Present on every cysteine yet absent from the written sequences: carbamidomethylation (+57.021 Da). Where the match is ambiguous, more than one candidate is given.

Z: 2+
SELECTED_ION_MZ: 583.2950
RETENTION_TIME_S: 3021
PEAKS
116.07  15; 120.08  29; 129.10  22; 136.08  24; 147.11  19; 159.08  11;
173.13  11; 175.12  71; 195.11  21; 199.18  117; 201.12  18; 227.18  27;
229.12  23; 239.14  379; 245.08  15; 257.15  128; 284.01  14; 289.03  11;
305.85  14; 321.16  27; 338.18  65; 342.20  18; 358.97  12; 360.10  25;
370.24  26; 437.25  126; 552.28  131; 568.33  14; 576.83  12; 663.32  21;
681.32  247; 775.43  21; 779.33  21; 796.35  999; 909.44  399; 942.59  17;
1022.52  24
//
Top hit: [Acetyl]-TLIDEDVYR
Confidence: confident
Could also be: none
PTMs: acetylation on the N-terminus; Calculated monoisotopic mass: 1164.5663 Da; Source protein: Acidic fibroblast growth factor intracellular-binding protein (FIBP, O43427); Taxon: Homo sapiens; Neutral mass: 1164.575 Da; Residues whose order the peaks leave open: none
Peak assignments: 175.12 (y1) | 338.18 (y2) | 437.25 (y3) | 552.28 (y4) | 681.32 (y5) | 796.35 (y6) | 909.44 (y7) | 1022.52 (y8) | 257.15 (b2) | 370.24 (b3) | 321.16 (y2-NH3) | 663.32 (y5-H2O) | 779.33 (y6-NH3) | 239.14 (b2-H2O) | 116.07 (a1) | 199.18 (int LI-CO) | 201.12 (int ID-CO) | 227.18 (int LI) | 229.12 (int ID) | 245.08 (int DE) | 342.20 (int LID) | 360.10 (int DED) | 136.08 (immonium Y)

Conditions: Taxonomy: Homo sapiens. Fragmentation used: HCD.